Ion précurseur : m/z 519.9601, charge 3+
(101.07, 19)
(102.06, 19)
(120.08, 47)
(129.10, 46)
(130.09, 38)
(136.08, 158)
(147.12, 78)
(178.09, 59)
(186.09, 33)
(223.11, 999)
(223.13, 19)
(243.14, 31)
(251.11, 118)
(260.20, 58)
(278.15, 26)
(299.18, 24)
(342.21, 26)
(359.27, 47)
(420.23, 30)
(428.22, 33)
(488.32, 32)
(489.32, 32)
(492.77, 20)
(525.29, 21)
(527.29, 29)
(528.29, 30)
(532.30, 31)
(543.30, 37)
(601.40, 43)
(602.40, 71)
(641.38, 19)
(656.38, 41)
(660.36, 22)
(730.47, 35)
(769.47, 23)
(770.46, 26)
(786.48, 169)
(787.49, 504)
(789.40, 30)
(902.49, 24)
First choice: KQAQSLLEQWQAK 0.90
Modifications: none | Chemical formula: C69H112N20O21 | Theoretical neutral mass: 1556.8311 Da | Intensity explained: 15% | Cleavages seen: 6 of 12 | From protein: Chromosome partition protein Smc (smc, A0A2X0QQ28) | Position in protein: 260-272 | Precursor neutral mass: 1556.858 Da
Annotated peaks: {"Imm-Q": 101.07, "Imm-E": 102.06, "b(2)-H2O++": 120.08, "y(1)-H2O": 129.10, "y(1)-NH3": 130.09, "y(1)": 147.12, "b(5)-H2O": 525.29, "y(4)": 532.30, "b(5)": 543.30, "b(6)": 656.38, "y(5)": 660.36, "b(7)": 769.47, "y(6)": 789.40, "y(7)": 902.49}
Likely interfering peptide: SYGQLEVLK/2 at m/z 518.80, with b(2) 251.11, y(2) 260.20, y(3) 359.27, y(4) 488.32, y(5) 601.40, y(7) 786.48

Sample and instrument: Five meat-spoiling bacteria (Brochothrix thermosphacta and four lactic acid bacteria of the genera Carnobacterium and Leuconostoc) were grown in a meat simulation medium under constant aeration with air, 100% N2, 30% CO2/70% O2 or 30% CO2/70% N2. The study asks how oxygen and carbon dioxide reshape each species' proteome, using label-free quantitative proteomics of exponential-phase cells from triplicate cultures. The sample: material: bacterial cells; medium: meat simulation medium; time: exponential growth phase. Protease used: trypsin. Mass spectrometer Q Exactive HF-X, fragmentation HCD.